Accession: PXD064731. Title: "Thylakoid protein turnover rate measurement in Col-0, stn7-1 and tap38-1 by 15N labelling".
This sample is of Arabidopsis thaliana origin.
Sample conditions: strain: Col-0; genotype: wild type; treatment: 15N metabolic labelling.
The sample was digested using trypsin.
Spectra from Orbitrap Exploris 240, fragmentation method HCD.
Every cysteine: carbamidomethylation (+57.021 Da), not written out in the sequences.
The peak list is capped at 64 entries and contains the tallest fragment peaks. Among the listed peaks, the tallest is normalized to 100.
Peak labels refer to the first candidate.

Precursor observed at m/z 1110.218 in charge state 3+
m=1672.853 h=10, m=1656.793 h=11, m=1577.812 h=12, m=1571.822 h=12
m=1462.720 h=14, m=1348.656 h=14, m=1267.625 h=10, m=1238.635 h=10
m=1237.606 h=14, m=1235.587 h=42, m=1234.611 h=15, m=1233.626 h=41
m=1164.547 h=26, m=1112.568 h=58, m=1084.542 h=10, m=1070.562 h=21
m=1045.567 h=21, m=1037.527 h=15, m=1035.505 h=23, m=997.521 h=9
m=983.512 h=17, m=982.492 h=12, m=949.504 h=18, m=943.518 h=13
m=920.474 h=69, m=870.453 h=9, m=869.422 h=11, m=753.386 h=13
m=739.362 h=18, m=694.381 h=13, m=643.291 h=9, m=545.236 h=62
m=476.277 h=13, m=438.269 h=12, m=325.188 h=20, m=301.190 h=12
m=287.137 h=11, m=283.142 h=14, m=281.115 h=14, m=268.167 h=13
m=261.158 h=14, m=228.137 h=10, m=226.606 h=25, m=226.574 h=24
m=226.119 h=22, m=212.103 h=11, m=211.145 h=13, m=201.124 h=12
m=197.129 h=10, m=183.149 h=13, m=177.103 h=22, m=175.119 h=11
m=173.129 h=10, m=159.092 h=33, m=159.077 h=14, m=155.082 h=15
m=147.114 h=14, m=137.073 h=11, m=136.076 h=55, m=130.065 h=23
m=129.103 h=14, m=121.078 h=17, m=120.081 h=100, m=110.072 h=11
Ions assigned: 120.081 is immonium F | 129.103 is y1-H2O | 136.076 is immonium Y | 137.073 is b2-H2O | 147.114 is y1 | 155.082 is b2 | 183.149 is int(PL-CO) | 211.145 is int(PL) | 212.103 is int(PGG) | 228.137 is int(LN) | 268.167 is b3 | 283.142 is int(PGGA) | 325.188 is b4 | 476.277 is y4 | 545.236 is int(PGGAFD) | 694.381 is y6 | 739.362 is b8 | 920.474 is y8 | 949.504 is b10 | 1035.505 is y9 | 1112.568 is b11 | 1164.547 is y10 | 1235.587 is y11 | 1462.720 is y13 | 1656.793 is b17 | 1672.853 is y15
Rank 1: GPLGEGLDPLYPGGAFDPLNLAEDPEAFSELK (prob. 99%)
Modifications: none | Backbone bonds with an ion: 15 of 31 | Cleavage: one end was not made by the enzyme